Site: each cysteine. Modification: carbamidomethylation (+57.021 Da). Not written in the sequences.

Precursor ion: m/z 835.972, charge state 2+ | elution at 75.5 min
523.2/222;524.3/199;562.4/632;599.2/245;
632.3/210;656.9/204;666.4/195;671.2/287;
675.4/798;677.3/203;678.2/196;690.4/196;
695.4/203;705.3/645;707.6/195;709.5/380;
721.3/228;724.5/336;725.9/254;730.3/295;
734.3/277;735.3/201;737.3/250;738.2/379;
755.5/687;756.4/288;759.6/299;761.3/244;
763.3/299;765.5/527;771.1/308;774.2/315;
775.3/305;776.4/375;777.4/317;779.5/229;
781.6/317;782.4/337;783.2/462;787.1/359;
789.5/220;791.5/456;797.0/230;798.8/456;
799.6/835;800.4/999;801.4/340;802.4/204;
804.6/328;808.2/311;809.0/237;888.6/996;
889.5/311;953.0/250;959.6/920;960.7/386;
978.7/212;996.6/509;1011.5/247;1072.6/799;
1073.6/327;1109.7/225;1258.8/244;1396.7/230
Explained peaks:
562.4,y_5
675.4,y_6
888.6,y_8
959.6,y_9
1072.6,y_10
1258.8,y_12
599.2,b_6
996.6,b_10
1109.7,b_11
765.5,b_8-H2O
978.7,b_10-H2O
889.5,y_8 isotope
960.7,y_9 isotope
1073.6,y_10 isotope
Match: ELVASVIANVITNATR
Reliability: 99%
Mods: none; Formula: C72H127N21O24; Theoretical neutral mass: 1669.9363 Da; Cleavages seen: 6 of 15; Taxon: Pseudomonas putida; Precursor neutral mass: 1669.929 Da

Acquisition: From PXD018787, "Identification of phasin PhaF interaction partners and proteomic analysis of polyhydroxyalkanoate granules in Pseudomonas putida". The biological source of the sample is Pseudomonas putida KT2440. Sample details: strain: KT2440; material: PHA granules; medium: M63 nitrogen-limited minimal medium with 15 mM sodium octanoate; time: 24 hours; extract: sucrose gradient granule isolation. Enzymatic digestion was performed using trypsin. The measurements used LTQ Orbitrap Velos as the mass spectrometer and CID for fragmentation. Fragment masses are of low resolution, good to about 0.5 m/z.